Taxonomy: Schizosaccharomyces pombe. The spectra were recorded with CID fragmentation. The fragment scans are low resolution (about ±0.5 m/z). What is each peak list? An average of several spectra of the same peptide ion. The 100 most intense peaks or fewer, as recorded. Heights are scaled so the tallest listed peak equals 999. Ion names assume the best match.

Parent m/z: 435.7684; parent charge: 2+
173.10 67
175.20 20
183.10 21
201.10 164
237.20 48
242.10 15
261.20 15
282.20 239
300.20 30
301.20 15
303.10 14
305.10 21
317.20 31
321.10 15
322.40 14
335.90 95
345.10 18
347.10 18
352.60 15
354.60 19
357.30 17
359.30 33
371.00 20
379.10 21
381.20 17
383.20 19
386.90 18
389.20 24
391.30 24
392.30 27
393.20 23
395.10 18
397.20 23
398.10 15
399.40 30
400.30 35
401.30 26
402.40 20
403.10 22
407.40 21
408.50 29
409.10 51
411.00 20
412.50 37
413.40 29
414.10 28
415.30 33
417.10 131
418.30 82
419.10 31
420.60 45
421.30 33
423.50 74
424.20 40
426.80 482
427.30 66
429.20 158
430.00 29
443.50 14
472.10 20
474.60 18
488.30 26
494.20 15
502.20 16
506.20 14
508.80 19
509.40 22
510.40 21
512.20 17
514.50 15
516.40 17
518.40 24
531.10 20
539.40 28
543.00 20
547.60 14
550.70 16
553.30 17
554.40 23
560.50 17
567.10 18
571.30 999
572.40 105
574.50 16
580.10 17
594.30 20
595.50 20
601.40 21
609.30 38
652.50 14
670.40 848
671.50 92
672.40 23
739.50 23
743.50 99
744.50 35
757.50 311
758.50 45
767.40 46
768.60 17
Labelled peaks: 359.30 y3; 571.30 y5; 670.40 y6; 335.90 y6 2+; 757.50 y7; 201.10 b2; 300.20 b3; 397.20 b4; 739.50 y7-H2O; 183.10 b2-H2O; 282.20 b3-H2O; 173.10 a2; 426.80 parent-H2O 2+; 572.40 y5 isotope; 671.50 y6 isotope; 758.50 y7 isotope
Match: ISVPDVLK
P(correct): 98%
Runners-up: none
Mods: none; Elemental formula: C40H71N9O12; Calculated monoisotopic mass: 869.5222 Da; Taxon: Schizosaccharomyces pombe